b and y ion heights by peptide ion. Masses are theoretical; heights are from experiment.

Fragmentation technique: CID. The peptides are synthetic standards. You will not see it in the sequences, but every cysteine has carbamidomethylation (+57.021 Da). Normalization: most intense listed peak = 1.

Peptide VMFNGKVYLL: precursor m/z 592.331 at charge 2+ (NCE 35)
```text
mz 339.176; rel_int 0.40; assignment b6++
mz 470.241; rel_int 1.00; assignment b8++
mz 477.276; rel_int 0.40; assignment y8++
mz 526.784; rel_int 0.60; assignment b9++
mz 939.476; rel_int 0.40; assignment b8
mz 953.545; rel_int 0.80; assignment y8
mz 1052.560; rel_int 0.40; assignment b9
```

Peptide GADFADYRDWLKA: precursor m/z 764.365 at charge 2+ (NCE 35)
```text
mz 218.150; rel_int 0.03; assignment y2
mz 244.093; rel_int 0.03; assignment b3
mz 331.234; rel_int 0.03; assignment y3
mz 391.161; rel_int 0.03; assignment b4
mz 462.198; rel_int 0.04; assignment b5
mz 476.256; rel_int 0.03; assignment y7++
mz 506.212; rel_int 0.01; assignment b9++
mz 517.313; rel_int 0.23; assignment y4
mz 533.769; rel_int 0.02; assignment y8++
mz 569.288; rel_int 0.04; assignment y9++
mz 577.225; rel_int 0.10; assignment b6
mz 599.252; rel_int 0.07; assignment b10++
mz 632.340; rel_int 0.11; assignment y5
mz 642.822; rel_int 0.57; assignment y10++
mz 655.794; rel_int 0.08; assignment b11++
mz 700.336; rel_int 0.18; assignment y11++
mz 719.841; rel_int 0.71; assignment b12++
mz 735.854; rel_int 0.09; assignment y12++
mz 740.289; rel_int 0.09; assignment b7
mz 788.441; rel_int 0.08; assignment y6
mz 896.390; rel_int 0.08; assignment b8
mz 951.505; rel_int 0.35; assignment y7
mz 1011.417; rel_int 0.41; assignment b9
mz 1066.532; rel_int 0.16; assignment y8
mz 1137.569; rel_int 0.10; assignment y9
mz 1197.496; rel_int 0.21; assignment b10
mz 1284.637; rel_int 0.02; assignment y10
mz 1310.580; rel_int 1.00; assignment b11
```

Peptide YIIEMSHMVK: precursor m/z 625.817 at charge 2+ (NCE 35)
```text
mz 246.181; rel_int 0.03; assignment y2
mz 277.155; rel_int 0.34; assignment b2
mz 377.222; rel_int 0.09; assignment y3
mz 390.239; rel_int 0.08; assignment b3
mz 431.202; rel_int 0.02; assignment y7++
mz 487.744; rel_int 0.55; assignment y8++
mz 503.230; rel_int 0.02; assignment b8++
mz 514.281; rel_int 0.08; assignment y4
mz 519.281; rel_int 0.08; assignment b4
mz 544.286; rel_int 0.08; assignment y9++
mz 552.764; rel_int 0.02; assignment b9++
mz 601.313; rel_int 0.22; assignment y5
mz 650.322; rel_int 0.03; assignment b5
mz 732.353; rel_int 0.29; assignment y6
mz 737.354; rel_int 0.02; assignment b6
mz 861.396; rel_int 0.47; assignment y7
mz 874.413; rel_int 0.07; assignment b7
mz 974.480; rel_int 1.00; assignment y8
mz 1005.453; rel_int 0.08; assignment b8
mz 1104.522; rel_int 0.21; assignment b9
```

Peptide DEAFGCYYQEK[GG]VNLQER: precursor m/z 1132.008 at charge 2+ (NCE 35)
```text
mz 432.220; rel_int 0.24; assignment y3
mz 463.182; rel_int 0.02; assignment b4
mz 520.204; rel_int 0.02; assignment b5
mz 545.304; rel_int 0.24; assignment y4
mz 659.347; rel_int 1.00; assignment y5
mz 680.234; rel_int 0.05; assignment b6
mz 710.863; rel_int 0.03; assignment y10++
mz 758.416; rel_int 0.65; assignment y6
mz 792.394; rel_int 0.03; assignment y11++
mz 843.298; rel_int 0.09; assignment b7
mz 859.859; rel_int 0.03; assignment b13++
mz 872.410; rel_int 0.09; assignment y12++
mz 900.920; rel_int 0.36; assignment y13++
mz 916.401; rel_int 0.01; assignment b14++
mz 974.455; rel_int 0.44; assignment y14++
mz 1000.553; rel_int 0.67; assignment y7
mz 1006.361; rel_int 0.12; assignment b8
mz 1009.973; rel_int 0.41; assignment y15++
mz 1074.494; rel_int 0.56; assignment y16++
mz 1134.420; rel_int 0.02; assignment b9
mz 1257.655; rel_int 0.59; assignment y9
mz 1263.462; rel_int 0.19; assignment b10
mz 1420.718; rel_int 0.61; assignment y10
mz 1505.600; rel_int 0.19; assignment b11
mz 1583.781; rel_int 0.36; assignment y11
mz 1604.669; rel_int 0.29; assignment b12
mz 1718.712; rel_int 0.08; assignment b13
mz 1743.812; rel_int 0.06; assignment y12
mz 1800.833; rel_int 0.17; assignment y13
mz 1831.796; rel_int 0.14; assignment b14
mz 1947.902; rel_int 0.02; assignment y14
mz 1959.854; rel_int 0.06; assignment b15
```

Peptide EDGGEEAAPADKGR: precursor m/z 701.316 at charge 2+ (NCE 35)
```text
mz 232.140; rel_int 0.03; assignment y2
mz 359.120; rel_int 0.02; assignment b4
mz 360.235; rel_int 0.25; assignment y3
mz 457.738; rel_int 0.03; assignment y9++
mz 475.262; rel_int 0.04; assignment y4
mz 488.162; rel_int 0.03; assignment b5
mz 522.259; rel_int 0.03; assignment y10++
mz 546.299; rel_int 0.02; assignment y5
mz 550.770; rel_int 0.04; assignment y11++
mz 579.281; rel_int 0.97; assignment y12++
mz 617.205; rel_int 0.03; assignment b6
mz 636.794; rel_int 0.10; assignment y13++
mz 643.352; rel_int 1.00; assignment y6
mz 688.242; rel_int 0.06; assignment b7
mz 714.389; rel_int 0.37; assignment y7
mz 759.279; rel_int 0.15; assignment b8
mz 785.426; rel_int 0.32; assignment y8
mz 914.469; rel_int 0.18; assignment y9
mz 927.369; rel_int 0.01; assignment b10
mz 1042.396; rel_int 0.07; assignment b11
mz 1043.512; rel_int 0.04; assignment y10
```

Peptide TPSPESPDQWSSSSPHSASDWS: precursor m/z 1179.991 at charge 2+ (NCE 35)
```text
mz 383.193; rel_int 0.02; assignment b4
mz 494.188; rel_int 0.02; assignment y4
mz 512.235; rel_int 0.07; assignment b5
mz 565.225; rel_int 0.01; assignment y5
mz 599.267; rel_int 0.07; assignment b6
mz 652.257; rel_int 0.04; assignment y6
mz 710.792; rel_int 0.03; assignment y13++
mz 789.316; rel_int 0.16; assignment y7
mz 811.347; rel_int 0.25; assignment b8
mz 854.366; rel_int 0.10; assignment b16++
mz 880.861; rel_int 0.05; assignment y16++
mz 886.369; rel_int 0.46; assignment y8
mz 897.882; rel_int 0.07; assignment b17++
mz 924.377; rel_int 0.25; assignment y17++
mz 933.400; rel_int 0.13; assignment b18++
mz 939.405; rel_int 0.07; assignment b9
mz 973.401; rel_int 0.12; assignment y9
mz 976.917; rel_int 0.07; assignment b19++
mz 1034.430; rel_int 1.00; assignment b20++
mz 1037.425; rel_int 0.82; assignment y19++
mz 1060.433; rel_int 0.12; assignment y10
mz 1080.941; rel_int 0.49; assignment y20++
mz 1125.485; rel_int 0.11; assignment b10
mz 1127.470; rel_int 0.31; assignment b21++
mz 1129.467; rel_int 0.16; assignment y21++
mz 1147.465; rel_int 0.16; assignment y11
mz 1212.517; rel_int 0.05; assignment b11
mz 1234.497; rel_int 0.32; assignment y12
mz 1299.549; rel_int 0.03; assignment b12
mz 1386.581; rel_int 0.06; assignment b13
mz 1420.576; rel_int 0.23; assignment y13
mz 1473.613; rel_int 0.11; assignment b14
mz 1548.635; rel_int 0.12; assignment y14
mz 1570.666; rel_int 0.02; assignment b15
mz 1663.662; rel_int 0.03; assignment y15
mz 1707.724; rel_int 0.09; assignment b16
mz 1760.715; rel_int 0.26; assignment y16
mz 1794.757; rel_int 0.02; assignment b17
mz 1847.747; rel_int 0.15; assignment y17
```

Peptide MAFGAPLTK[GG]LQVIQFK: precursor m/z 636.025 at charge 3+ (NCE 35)
```text
mz 203.085; rel_int 0.09; assignment b2
mz 211.624; rel_int 0.01; assignment y3++
mz 294.181; rel_int 0.06; assignment y2
mz 350.153; rel_int 0.09; assignment b3
mz 381.729; rel_int 0.01; assignment y6++
mz 407.175; rel_int 0.04; assignment b4
mz 422.240; rel_int 0.09; assignment y3
mz 438.271; rel_int 0.02; assignment y7++
mz 478.212; rel_int 0.16; assignment b5
mz 516.271; rel_int 0.03; assignment b9++
mz 535.324; rel_int 0.20; assignment y4
mz 559.340; rel_int 0.08; assignment y8++
mz 572.813; rel_int 0.29; assignment b10++
mz 575.265; rel_int 0.03; assignment b6
mz 609.864; rel_int 0.09; assignment y9++
mz 666.406; rel_int 0.01; assignment y10++
mz 686.376; rel_int 0.09; assignment b12++
mz 688.349; rel_int 0.08; assignment b7
mz 714.932; rel_int 0.91; assignment y11++
mz 742.918; rel_int 0.06; assignment b13++
mz 750.451; rel_int 0.17; assignment y12++
mz 762.451; rel_int 0.17; assignment y6
mz 778.962; rel_int 0.74; assignment y13++
mz 789.396; rel_int 0.05; assignment b8
mz 806.948; rel_int 0.06; assignment b14++
mz 852.496; rel_int 1.00; assignment y14++
mz 875.535; rel_int 0.05; assignment y7
mz 880.482; rel_int 0.07; assignment b15++
mz 888.014; rel_int 0.50; assignment y15++
mz 1031.534; rel_int 0.01; assignment b9
mz 1144.618; rel_int 0.01; assignment b10
mz 1218.720; rel_int 0.01; assignment y9
```

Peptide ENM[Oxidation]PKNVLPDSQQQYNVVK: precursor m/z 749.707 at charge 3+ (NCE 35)
```text
mz 246.181; rel_int 0.05; assignment y2
mz 345.250; rel_int 0.04; assignment y3
mz 391.128; rel_int 0.04; assignment b3
mz 415.197; rel_int 0.04; assignment b7++
mz 439.740; rel_int 0.05; assignment y7++
mz 459.293; rel_int 0.13; assignment y4
mz 471.739; rel_int 0.09; assignment b8++
mz 488.181; rel_int 0.03; assignment b4
mz 503.769; rel_int 0.02; assignment y8++
mz 520.266; rel_int 0.02; assignment b9++
mz 547.285; rel_int 0.06; assignment y9++
mz 577.779; rel_int 0.01; assignment b10++
mz 604.799; rel_int 0.02; assignment y10++
mz 616.276; rel_int 0.01; assignment b5
mz 621.295; rel_int 0.05; assignment b11++
mz 622.356; rel_int 0.19; assignment y5
mz 653.325; rel_int 1.00; assignment y11++
mz 685.324; rel_int 0.11; assignment b12++
mz 709.867; rel_int 0.11; assignment y12++
mz 730.319; rel_int 0.03; assignment b6
mz 813.383; rel_int 0.16; assignment b14++
mz 816.423; rel_int 0.01; assignment y14++
mz 829.387; rel_int 0.16; assignment b7
mz 878.473; rel_int 0.24; assignment y7
mz 880.471; rel_int 0.03; assignment y15++
mz 894.915; rel_int 0.14; assignment b15++
mz 928.997; rel_int 0.16; assignment y16++
mz 942.471; rel_int 0.61; assignment b8
mz 951.936; rel_int 0.09; assignment b16++
mz 1001.470; rel_int 0.29; assignment b17++
mz 1002.515; rel_int 0.14; assignment y17++
mz 1006.532; rel_int 0.04; assignment y8
mz 1051.005; rel_int 0.37; assignment b18++
mz 1093.564; rel_int 0.05; assignment y9
mz 1154.551; rel_int 0.04; assignment b10
mz 1208.591; rel_int 0.03; assignment y10
mz 1241.583; rel_int 0.02; assignment b11
mz 1305.643; rel_int 0.30; assignment y11
mz 1369.642; rel_int 0.01; assignment b12
```

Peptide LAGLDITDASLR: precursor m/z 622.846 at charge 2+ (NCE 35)
```text
mz 185.128; rel_int 0.05; assignment b2
mz 242.150; rel_int 0.17; assignment b3
mz 288.203; rel_int 0.04; assignment y2
mz 355.234; rel_int 0.12; assignment b4
mz 375.235; rel_int 0.12; assignment y3
mz 446.272; rel_int 0.16; assignment y4
mz 470.261; rel_int 0.28; assignment b5
mz 502.275; rel_int 0.01; assignment y9++
mz 530.785; rel_int 0.10; assignment y10++
mz 561.299; rel_int 0.26; assignment y5
mz 566.304; rel_int 0.13; assignment y11++
mz 583.345; rel_int 0.28; assignment b6
mz 662.347; rel_int 0.90; assignment y6
mz 684.393; rel_int 0.05; assignment b7
mz 775.431; rel_int 0.44; assignment y7
mz 799.420; rel_int 0.07; assignment b8
mz 870.457; rel_int 0.04; assignment b9
mz 890.458; rel_int 1.00; assignment y8
mz 957.489; rel_int 0.02; assignment b10
mz 1003.542; rel_int 0.07; assignment y9
mz 1060.563; rel_int 0.38; assignment y10
mz 1070.573; rel_int 0.02; assignment b11
mz 1131.600; rel_int 0.03; assignment y11
```

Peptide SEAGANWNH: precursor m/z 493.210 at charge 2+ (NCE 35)
```text
mz 156.077; rel_int 0.02; assignment y1
mz 217.082; rel_int 0.59; assignment b2
mz 270.120; rel_int 0.07; assignment y2
mz 288.119; rel_int 0.22; assignment b3
mz 345.140; rel_int 0.04; assignment b4
mz 385.172; rel_int 0.36; assignment y7++
mz 416.178; rel_int 0.13; assignment b5
mz 449.694; rel_int 0.02; assignment y8++
mz 456.199; rel_int 0.16; assignment y3
mz 530.221; rel_int 0.04; assignment b6
mz 570.242; rel_int 0.33; assignment y4
mz 641.279; rel_int 0.14; assignment y5
mz 698.300; rel_int 0.49; assignment y6
mz 716.300; rel_int 0.03; assignment b7
mz 769.338; rel_int 1.00; assignment y7
mz 830.343; rel_int 0.01; assignment b8
```

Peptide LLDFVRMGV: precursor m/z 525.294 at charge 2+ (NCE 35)
```text
mz 175.108; rel_int 0.02; assignment y2
mz 227.175; rel_int 0.28; assignment b2
mz 306.148; rel_int 0.07; assignment y3
mz 342.202; rel_int 0.16; assignment b3
mz 412.210; rel_int 0.05; assignment y7++
mz 438.244; rel_int 0.02; assignment b7++
mz 462.249; rel_int 0.23; assignment y4
mz 466.755; rel_int 0.17; assignment b8++
mz 468.752; rel_int 0.03; assignment y8++
mz 489.271; rel_int 0.09; assignment b4
mz 561.318; rel_int 0.22; assignment y5
mz 588.339; rel_int 0.10; assignment b5
mz 708.386; rel_int 0.22; assignment y6
mz 744.440; rel_int 0.10; assignment b6
mz 823.413; rel_int 1.00; assignment y7
mz 875.481; rel_int 0.06; assignment b7
mz 932.502; rel_int 0.04; assignment b8
mz 936.497; rel_int 0.04; assignment y8
```